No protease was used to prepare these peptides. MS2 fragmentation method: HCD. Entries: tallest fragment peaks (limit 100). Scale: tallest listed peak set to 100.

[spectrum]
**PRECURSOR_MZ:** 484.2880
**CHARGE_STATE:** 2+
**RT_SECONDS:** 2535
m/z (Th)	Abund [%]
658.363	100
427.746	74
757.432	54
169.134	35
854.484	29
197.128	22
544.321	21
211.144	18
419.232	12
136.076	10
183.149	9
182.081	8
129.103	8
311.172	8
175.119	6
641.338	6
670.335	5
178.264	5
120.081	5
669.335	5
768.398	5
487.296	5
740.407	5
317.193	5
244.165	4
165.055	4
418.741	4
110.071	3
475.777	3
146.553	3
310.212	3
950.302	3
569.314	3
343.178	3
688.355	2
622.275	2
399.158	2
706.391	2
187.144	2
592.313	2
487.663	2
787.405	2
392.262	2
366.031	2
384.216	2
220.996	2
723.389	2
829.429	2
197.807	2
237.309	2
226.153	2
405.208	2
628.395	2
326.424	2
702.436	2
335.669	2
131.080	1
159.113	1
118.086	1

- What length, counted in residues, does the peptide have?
  The peptide is 10 residues long.

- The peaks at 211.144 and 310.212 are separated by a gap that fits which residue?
  They sit 99.068 apart, and that matches valine (V) (residue mass 99.068).

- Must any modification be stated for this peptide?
  The answer is no.

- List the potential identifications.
  IPVNGGLAAR (secure, 99%)

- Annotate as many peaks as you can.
  y1+ at 175.119; y3+ at 317.193; y5+ at 487.296; y6+ at 544.321; y7+ at 658.363; y8+ at 757.432; y9+ at 854.484; y9++ at 427.746; b2+ at 211.144; b3+ at 310.212; y7-NH3+ at 641.338; y8-NH3+ at 740.407; y9-NH3++ at 419.232; a2+ at 183.149; parent-NH3++ at 475.777; int PV-CO at 169.134; int PV at 197.128; int PVN at 311.172

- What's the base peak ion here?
  m/z 658.363 is identified as y7+, representing the last 7 residues (NGGLAAR), charge 1+.

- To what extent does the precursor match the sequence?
  Theory gives m/z 484.2878; the error is then +0.4 ppm.

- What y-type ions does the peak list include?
  y1, y3, y5, y6, y7, y8 and y9.